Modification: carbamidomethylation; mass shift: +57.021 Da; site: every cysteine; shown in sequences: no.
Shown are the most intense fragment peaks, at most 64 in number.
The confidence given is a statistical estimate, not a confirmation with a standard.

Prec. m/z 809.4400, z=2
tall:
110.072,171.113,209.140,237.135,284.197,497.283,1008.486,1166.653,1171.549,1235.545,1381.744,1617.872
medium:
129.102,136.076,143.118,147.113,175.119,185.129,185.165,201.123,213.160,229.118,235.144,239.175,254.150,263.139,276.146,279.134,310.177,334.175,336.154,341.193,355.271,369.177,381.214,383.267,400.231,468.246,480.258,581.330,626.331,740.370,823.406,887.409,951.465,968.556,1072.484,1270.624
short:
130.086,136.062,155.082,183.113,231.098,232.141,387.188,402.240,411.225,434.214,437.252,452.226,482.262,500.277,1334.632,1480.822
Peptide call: HVSQPTPLAQVVEGR (strong, 90%)
Modifications: none
Formula: C70H116N22O22
Mass error: +1.2 ppm
Share of listed intensity explained: 26%
Backbone bonds with an ion: 6 of 14
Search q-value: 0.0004
Neutral mass: 1616.865 Da
Residues whose order the peaks leave open: S3-Q4, P5-T6, P7-E13
Fragment assignments: 209.140: a2 | 1381.744: y13 | 237.135: b2 | 1617.872: p | 1166.653: y11 | 110.072: imm H | 175.119: y1 | 968.556: y9 | 232.141: y2 | 434.214: b4-H2O | 452.226: b4 | 1480.822: y14

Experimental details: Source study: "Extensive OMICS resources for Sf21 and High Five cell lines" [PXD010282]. Species listed for the study: Spodoptera frugiperda and Trichoplusia ni. The sample: strain: Sf21; material: cells; extract: tryptic peptides, high pH reversed-phase prefractionated; method: MaxQuant Andromeda peak list, HCD FTMS. Proteins were digested with trypsin. These are deconvoluted peaks, so an ion of higher charge, the precursor included, can appear at its 1+ m/z.